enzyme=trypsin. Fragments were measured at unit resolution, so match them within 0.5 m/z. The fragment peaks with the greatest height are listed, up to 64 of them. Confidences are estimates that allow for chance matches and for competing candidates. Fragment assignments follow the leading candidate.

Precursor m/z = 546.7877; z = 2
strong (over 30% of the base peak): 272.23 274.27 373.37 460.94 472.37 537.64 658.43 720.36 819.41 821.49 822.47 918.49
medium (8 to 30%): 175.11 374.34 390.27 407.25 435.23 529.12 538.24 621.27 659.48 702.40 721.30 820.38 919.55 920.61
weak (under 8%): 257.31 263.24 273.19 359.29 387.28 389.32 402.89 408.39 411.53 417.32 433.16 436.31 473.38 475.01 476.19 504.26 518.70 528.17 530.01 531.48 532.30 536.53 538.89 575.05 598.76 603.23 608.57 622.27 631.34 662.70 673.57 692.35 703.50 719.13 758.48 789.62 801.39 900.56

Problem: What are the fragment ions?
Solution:
- y1 +R, 175.11
- y2 +V, 274.27
- y3 +V, 373.37
- y4 +V, 472.37
- y6 +DA, 658.43
- y7 +Y, 821.49
- y8 +V, 920.61
- y8²⁺, 460.94
- b4, 435.23
- b6 +DA, 621.27
- b7 +V, 720.36
- b8 +V, 819.41
- b9 +V, 918.49
- b4-H2O, 417.32
- b6-H2O, 603.23
- b7-H2O, 702.40
- b8-H2O, 801.39
- b9-H2O, 900.56
- a4, 407.25
- a7, 692.35
- b3 or y5²⁺, 272.23
- prec-H2O²⁺, 537.64
- y3 iso1, 374.34
- b4 iso1, 436.31
- y4 iso1, 473.38
- b6 iso1, 622.27
- y6 iso1, 659.48
- b7-H2O iso1, 703.50
- b7 iso1, 721.30
- b8 iso1, 820.38
- y7 iso1, 822.47
- b9 iso1, 919.55

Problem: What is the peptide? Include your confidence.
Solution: GDVYDAVVVR
Estimated confidence: 99%
Also possible: none

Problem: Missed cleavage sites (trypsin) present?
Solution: None.